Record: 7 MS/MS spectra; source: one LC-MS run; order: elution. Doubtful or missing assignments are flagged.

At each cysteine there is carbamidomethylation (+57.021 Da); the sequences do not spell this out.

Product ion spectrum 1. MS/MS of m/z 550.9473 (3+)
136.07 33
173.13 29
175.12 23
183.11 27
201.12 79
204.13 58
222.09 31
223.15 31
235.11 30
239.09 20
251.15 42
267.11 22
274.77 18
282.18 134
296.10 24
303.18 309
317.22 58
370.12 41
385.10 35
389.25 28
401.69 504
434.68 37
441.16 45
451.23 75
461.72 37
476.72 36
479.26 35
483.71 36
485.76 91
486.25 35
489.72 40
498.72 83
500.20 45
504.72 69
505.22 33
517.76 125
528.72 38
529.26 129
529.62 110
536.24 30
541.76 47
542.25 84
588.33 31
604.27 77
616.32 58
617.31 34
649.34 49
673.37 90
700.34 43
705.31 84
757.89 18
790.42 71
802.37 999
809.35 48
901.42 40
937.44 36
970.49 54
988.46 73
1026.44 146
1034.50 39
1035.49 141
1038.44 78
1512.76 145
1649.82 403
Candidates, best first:
#1 HLVEHPM[+15.9949]QCILTR isolated at M+1 - 90%
Stretches of unproven order: V3-E4, P6-M7, C9-I10, L11-T12
Peak annotations: 175.12: y1 | 223.15: a2 | 251.15: b2 | 389.25: y3 | 479.26: b4 | 485.76: y8-CH4SO^2 | 517.76: y8^2 | 616.32: b5 | 700.34: y11^2 | 790.42: y6 | 988.46: b8 | 1512.76: y12 | 1649.82: p

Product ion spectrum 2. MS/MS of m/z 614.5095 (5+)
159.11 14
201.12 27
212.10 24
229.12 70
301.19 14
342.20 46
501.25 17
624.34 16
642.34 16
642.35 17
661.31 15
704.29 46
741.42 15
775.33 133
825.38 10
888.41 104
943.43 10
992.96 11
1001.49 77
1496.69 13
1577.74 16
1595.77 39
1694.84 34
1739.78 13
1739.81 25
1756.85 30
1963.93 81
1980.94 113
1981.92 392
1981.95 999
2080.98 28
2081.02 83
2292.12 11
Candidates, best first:
#1 ISSVSVSVASAVPQQQQQQHHQQ[+0.9840]HDSVK - 15%
#2 ISSVSVSVASAVPQQQQQQHHQ[+0.9840]QHDSVK - 10%
#3 ISSVSVSVASAVPQQQ[+0.9840]QQQHHQQHDSVK - 5%
#4 ISSVSVSVASAVPQQQQQ[+0.9840]QHHQQHDSVK - 5%
Peak annotations (first sequence): 201.12: b2 | 642.35: b7-H2O | 661.31: y16^3 | 741.42: b8-H2O | 825.38: y7-NH3 | 1739.78: y14-NH3 | 1963.93: y16-H2O | 1981.92: y16 | 2080.98: y17 | 2292.12: y20-H2O

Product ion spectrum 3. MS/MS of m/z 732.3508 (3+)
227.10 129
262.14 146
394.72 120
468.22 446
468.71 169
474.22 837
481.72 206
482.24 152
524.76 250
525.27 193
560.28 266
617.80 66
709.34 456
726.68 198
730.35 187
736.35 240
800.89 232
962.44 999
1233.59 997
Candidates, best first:
#1 KGAWEHPEIANPEYVPDDK - 90%
Stretches of unproven order: K1-H6, P7-E8, P12-E13, Y14-V15, P16-D17, D18-K19
Peak annotations: 227.10: internal PE | 262.14: y2 | 468.22: b8^2 | 474.22: y4 | 481.72: y8^2 | 524.76: b9^2 | 560.28: b10^2 | 709.34: b6 | 726.68: p-NH3^3 | 730.35: b13^2 | 736.35: y6 | 962.44: y8 | 1233.59: b11

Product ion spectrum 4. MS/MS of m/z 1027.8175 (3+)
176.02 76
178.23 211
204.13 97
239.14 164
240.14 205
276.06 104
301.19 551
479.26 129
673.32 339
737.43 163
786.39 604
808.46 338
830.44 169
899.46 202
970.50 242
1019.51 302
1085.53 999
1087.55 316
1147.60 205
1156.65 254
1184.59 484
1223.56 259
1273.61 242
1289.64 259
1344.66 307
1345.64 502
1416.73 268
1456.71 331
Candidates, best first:
#1 QKPAAPSGFEYICDTACVDALLEDQPGK isolated at M+1 - 90%
Stretches of unproven order: Q1-I12, C13-A16, C17-V18, A20-L21, E23-Q25, G27-K28
Peak annotations: 204.13: y2 | 240.14: b2-NH3 | 276.06: internal CD | 301.19: y3 | 479.26: b5-NH3 | 673.32: y6 | 786.39: y7 | 970.50: y9 | 1085.53: y10 | 1289.64: b12 | 1344.66: y12

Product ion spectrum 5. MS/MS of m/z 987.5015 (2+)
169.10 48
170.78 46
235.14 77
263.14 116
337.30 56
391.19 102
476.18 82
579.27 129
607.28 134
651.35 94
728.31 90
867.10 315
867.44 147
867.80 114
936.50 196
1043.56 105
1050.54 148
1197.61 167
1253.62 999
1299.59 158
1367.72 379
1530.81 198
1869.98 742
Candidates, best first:
#1 LSGGEYIGFNNAVFLSER isolated at M+1 - 60%
Peak annotations: 391.19: y3 | 579.27: a6 | 607.28: b6 | 651.35: y5 | 1253.62: y11

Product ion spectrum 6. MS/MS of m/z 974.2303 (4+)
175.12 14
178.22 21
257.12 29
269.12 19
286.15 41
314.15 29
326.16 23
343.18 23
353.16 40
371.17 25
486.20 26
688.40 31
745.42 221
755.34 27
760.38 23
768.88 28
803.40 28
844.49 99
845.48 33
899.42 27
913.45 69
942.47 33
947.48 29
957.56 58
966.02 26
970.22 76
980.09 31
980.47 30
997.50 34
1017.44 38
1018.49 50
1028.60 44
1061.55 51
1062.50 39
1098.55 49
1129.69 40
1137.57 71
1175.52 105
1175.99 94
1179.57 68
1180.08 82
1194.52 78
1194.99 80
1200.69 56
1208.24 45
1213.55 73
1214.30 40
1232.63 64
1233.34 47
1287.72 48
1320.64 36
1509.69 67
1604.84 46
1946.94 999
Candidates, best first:
#1 AGAGGGN[+0.9840]GGAAVRPSAQGVYNNTFFM[+15.9949]HSATALVGSVVEVR - 80%
Peak annotations: 175.12: y1 | 257.12: b4 | 286.15: a5 | 314.15: b5 | 353.16: b6-H2O | 371.17: b6 | 486.20: b7 | 688.40: y6 | 745.42: y7 | 768.88: b19^2 | 844.49: y8 | 957.56: y9 | 980.47: b13-NH3 | 997.50: b13 | 1028.60: y10 | 1179.57: y21^2 | 1200.69: y12 | 1287.72: y13

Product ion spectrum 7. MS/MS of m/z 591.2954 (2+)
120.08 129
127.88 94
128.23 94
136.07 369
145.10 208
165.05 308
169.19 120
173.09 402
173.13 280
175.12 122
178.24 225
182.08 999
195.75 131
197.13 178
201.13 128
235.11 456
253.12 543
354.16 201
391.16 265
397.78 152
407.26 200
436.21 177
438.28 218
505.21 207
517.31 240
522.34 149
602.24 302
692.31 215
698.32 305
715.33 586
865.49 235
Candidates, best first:
#1 DFQNPLITAY - 99%
Stretches of unproven order: D1-Q3
Peak annotations: 120.08: immonium F | 136.07: immonium Y | 145.10: internal TA-CO | 173.09: internal TA | 182.08: y1 | 235.11: a2 | 253.12: y2 | 354.16: y3 | 391.16: b3 | 505.21: b4 | 602.24: b5 | 698.32: b6-NH3 | 715.33: b6

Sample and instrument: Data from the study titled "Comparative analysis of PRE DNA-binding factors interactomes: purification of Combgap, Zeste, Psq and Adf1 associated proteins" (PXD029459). Sampled organism(s): Drosophila melanogaster. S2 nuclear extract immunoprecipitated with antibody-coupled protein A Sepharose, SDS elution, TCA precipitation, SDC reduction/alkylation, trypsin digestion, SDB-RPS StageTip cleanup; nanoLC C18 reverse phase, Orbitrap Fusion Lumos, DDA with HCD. The enzyme used for digestion was trypsin. Acquired on Orbitrap Fusion Lumos.